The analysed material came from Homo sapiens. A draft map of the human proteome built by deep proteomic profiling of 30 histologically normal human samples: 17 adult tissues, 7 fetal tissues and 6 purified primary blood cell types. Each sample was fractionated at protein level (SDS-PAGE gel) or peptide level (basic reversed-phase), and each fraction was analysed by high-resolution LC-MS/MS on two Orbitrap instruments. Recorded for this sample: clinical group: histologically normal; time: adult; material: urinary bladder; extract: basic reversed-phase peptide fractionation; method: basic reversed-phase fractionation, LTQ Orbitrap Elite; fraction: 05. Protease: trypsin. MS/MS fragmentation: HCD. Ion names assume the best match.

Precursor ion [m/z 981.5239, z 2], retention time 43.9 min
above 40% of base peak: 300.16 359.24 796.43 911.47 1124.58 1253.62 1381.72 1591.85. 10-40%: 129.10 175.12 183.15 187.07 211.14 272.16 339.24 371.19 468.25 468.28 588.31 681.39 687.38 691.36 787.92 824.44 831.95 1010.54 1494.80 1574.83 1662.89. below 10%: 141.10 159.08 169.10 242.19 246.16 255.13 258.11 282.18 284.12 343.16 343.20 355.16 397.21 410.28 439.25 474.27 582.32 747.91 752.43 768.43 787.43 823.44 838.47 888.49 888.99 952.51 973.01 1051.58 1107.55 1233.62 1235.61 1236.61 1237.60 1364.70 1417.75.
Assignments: 175.12 y1 +R, 246.16 y2 +A, 359.24 y3 +L, 474.27 y4 +D, 588.31 y5 +N, 687.38 y6 +V, 824.44 y7 +H, 911.47 y8 +S, 1010.54 y9 +V, 1124.58 y10 +N, 1253.62 y11 +E, 1381.72 y12 +K, 691.36 y12(2+), 1494.80 y13 +L, 747.91 y13(2+), 1591.85 y14 +P, 796.43 y14(2+), 1662.89 y15 +A, 831.95 y15(2+), 888.49 y16(2+) +I, 187.07 b2 +GE, 300.16 b3 +I, 371.19 b4 +A, 468.25 b5 +P, 838.47 b8 +LKE, 952.51 b9 +N, 1051.58 b10 +V, 1107.55 y10-NH3, 1235.61 y11-H2O, 1364.70 y12-NH3, 1574.83 y14-NH3, 787.43 y14-H2O(2+), 787.92 y14-NH3(2+), 823.44 y15-NH3(2+), 159.08 a2, 272.16 a3, 343.20 a4, 973.01 p-NH3(2+), 141.10 int(AP-CO), 169.10 int(AP), 183.15 int(PL-CO), 211.14 int(PL), 242.19 int(LK), 282.18 int(IAP), 339.24 int(PLK), 343.16 int(ENV), 410.28 int(APLK), 468.28 int(PLKE), 582.32 int(PLKEN), 681.39 int(PLKENV), 888.99 y16(2+) M+1, 1236.61 y11-H2O M+1
Plausible peptides:
  GEIAPLKENVSHVNDLAR: 0.99
Chemical formula: C84H140N26O28 | Theoretical neutral mass: 1961.0330 Da | Explained intensity: 93% | Protein: Dystrophin (DMD, P11532) | Residues: 2983-3000 | Organism: Homo sapiens | Residues the ladder does not order: G1-E2